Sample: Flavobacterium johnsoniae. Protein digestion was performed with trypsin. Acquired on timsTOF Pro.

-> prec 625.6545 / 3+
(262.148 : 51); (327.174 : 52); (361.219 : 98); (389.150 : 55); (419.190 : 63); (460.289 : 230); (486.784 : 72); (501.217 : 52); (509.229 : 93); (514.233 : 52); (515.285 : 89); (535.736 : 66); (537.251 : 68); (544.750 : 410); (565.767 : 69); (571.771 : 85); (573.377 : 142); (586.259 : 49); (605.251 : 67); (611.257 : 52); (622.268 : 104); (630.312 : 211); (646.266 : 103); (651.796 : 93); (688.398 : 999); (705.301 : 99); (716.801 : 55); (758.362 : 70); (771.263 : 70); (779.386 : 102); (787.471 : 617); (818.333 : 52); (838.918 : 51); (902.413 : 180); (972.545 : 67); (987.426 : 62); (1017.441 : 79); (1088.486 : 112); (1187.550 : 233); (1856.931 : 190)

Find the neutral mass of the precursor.
The neutral mass is 1873.942 Da, from (m/z − 1.00728) × 3.

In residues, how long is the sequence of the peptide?
18 amino acid residues.

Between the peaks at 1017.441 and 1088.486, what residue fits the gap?
Measured gap 71.045 versus residue mass 71.037: a match to alanine (A).

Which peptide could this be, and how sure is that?
TVKGEDSEGNAVDIVVSR
Confidence: almost certain, 99%

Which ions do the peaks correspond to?
y(2)	262.148
y(3)	361.219
y(4)	460.289
y(5)	573.377
y(6)	688.398
y(7)	787.471
y(9)	972.545
y(9)++	486.784
b(5)	515.285
b(6)	630.312
b(10)	1017.441
b(10)++	509.229
b(11)	1088.486
b(11)++	544.750
b(12)	1187.550
b(13)++	651.796
b(11)-H2O++	535.736

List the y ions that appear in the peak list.
y2, y3, y4, y5, y6, y7 and y9.

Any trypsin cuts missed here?
1; cleavage was missed after K3.

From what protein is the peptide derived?
DNA-directed RNA polymerase subunit beta' (rpoC, A5FIJ4), residues 980 to 997.

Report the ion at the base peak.
At m/z 688.398: y(6), corresponding to the last 6 residues (DIVVSR), charge 1+.